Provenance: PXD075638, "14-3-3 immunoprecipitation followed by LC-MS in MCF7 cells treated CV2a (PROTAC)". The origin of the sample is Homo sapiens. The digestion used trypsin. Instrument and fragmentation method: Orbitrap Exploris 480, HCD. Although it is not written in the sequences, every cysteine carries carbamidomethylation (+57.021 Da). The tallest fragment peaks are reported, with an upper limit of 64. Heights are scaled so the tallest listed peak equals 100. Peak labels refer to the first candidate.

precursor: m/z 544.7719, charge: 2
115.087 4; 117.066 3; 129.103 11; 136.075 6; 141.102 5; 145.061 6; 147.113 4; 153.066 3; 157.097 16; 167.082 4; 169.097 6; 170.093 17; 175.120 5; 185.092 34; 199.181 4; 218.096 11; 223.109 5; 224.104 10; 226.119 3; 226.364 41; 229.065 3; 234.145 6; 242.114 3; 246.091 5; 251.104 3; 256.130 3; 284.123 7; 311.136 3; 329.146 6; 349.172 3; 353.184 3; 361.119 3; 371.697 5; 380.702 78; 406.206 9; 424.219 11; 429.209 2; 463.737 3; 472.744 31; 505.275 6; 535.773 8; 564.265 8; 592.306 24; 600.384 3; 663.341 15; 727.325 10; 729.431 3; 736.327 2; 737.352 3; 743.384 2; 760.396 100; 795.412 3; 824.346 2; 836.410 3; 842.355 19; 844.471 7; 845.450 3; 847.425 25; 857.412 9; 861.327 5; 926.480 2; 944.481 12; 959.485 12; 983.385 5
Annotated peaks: 117.066 a2 | 141.102 internal PA-CO | 145.061 b2 | 157.097 internal SP-CO | 167.082 internal SP-H2O | 169.097 internal PA | 175.120 y1 | 185.092 internal SP | 224.104 b3-H2O | 242.114 b3 | 256.130 internal SPA | 311.136 b4-H2O | 329.146 b4 | 353.184 internal PSPA | 371.697 y8-H2O(2+) | 380.702 y8(2+) | 406.206 y4 | 424.219 y9(2+) | 463.737 y10-H2O(2+) | 472.744 y10(2+) | 505.275 y5 | 592.306 y6 | 663.341 y7 | 760.396 y8 | 847.425 y9 | 926.480 y10-H2O | 944.481 y10
Candidate peptides:
1. GSPSPASVSSGR (99%)
PTMs: none; Elemental formula: C43H73N15O18; Theoretical neutral mass: 1087.5258 Da; Precursor mass error: +3.2 ppm; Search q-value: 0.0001; From protein: Serine/threonine-protein kinase A-Raf (ARAF, P10398); Position in protein: 256-267; Protein's organism: Homo sapiens; Neutral mass: 1087.529 Da; Stretches of unproven order: G1-S2, S9-G11